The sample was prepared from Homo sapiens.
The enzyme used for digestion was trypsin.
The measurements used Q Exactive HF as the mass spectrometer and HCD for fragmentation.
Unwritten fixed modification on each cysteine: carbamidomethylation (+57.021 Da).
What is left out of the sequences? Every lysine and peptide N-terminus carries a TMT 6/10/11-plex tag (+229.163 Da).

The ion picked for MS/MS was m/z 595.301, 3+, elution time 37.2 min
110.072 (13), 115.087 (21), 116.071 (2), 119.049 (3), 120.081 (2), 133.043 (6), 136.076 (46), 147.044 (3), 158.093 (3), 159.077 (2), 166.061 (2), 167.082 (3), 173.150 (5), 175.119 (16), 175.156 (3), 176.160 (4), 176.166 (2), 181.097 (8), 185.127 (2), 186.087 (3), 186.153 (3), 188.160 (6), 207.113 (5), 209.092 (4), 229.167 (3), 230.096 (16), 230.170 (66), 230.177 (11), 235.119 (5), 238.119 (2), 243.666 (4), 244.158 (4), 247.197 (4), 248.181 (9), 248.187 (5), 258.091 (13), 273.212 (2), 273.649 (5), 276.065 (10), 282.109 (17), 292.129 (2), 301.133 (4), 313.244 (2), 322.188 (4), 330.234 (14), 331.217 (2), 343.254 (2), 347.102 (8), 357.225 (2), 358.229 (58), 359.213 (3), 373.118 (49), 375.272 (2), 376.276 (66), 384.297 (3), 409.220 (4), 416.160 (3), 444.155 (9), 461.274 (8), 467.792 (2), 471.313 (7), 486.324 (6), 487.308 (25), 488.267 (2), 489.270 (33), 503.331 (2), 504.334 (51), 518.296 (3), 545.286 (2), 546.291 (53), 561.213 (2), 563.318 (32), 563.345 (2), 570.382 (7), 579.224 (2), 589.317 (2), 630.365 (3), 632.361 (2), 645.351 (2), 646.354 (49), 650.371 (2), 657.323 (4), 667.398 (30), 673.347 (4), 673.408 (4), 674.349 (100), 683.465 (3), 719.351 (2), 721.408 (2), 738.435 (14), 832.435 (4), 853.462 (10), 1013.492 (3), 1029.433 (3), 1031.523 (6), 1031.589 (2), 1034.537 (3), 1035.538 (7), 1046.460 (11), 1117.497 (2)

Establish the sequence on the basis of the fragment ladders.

The 3+ precursor ion, m/z 595.301, has neutral mass 1782.881 Da.

y fragments, read from the C-terminus, starting with one water and one proton (19.018):
y1 376.276: +357.258 = K(+229.16)
y2 504.334: +128.058 = Q
y3 667.398: +163.064 = Y
y4 738.435: +71.037 = A
y5 853.462: +115.027 = D
y6 1013.492: +160.030 = C(+57.02)
Mass difference, last y ion to MH+: 770.40 = residues not identified by this step

In the b series, reading runs from the N-terminus and begins at a proton (1.007):
b1 358.229: +357.222 = Q with the terminal +229.16
b2 489.270: +131.041 = M
b3 546.291: +57.021 = G
b4 674.349: +128.058 = Q
b? 1046.460: +372.111 = residues not identified by this step
b? 1117.497: +71.037 = A
Delta mass, final b ion to full peptide (MH+ minus water): 648.38 = residues not identified by this step

b 674.349 plus y 1013.492 differs from the neutral mass plus two protons by 97.05 = P

Peptide: QMGQPCDAYQK | calculated mass: 1782.880 Da.

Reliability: 99%
Ion assignments:
immonium C(cam)	133.043
immonium Y	136.076
int. GQ-CO	158.093
int. GQ	186.087
int. PC-CO	230.096
whole tag	230.170
y2-NH3^2	244.158
int. PC	258.091
int. CD	276.065
int. YQ	292.129
a1	330.234
int. CDA	347.102
b1	358.229
int. PCD	373.118
y1	376.276
int. PCDA	444.155
a2	461.274
y2-H2O	486.324
y2-NH3	487.308
b2	489.270
y2	504.334
a3	518.296
b3	546.291
a4	646.354
y3-NH3	650.371
b4-NH3	657.323
y3	667.398
b4	674.349
y4-NH3	721.408
y4	738.435
y5	853.462
y6	1013.492
b7-NH3	1029.433
b7	1046.460
b8	1117.497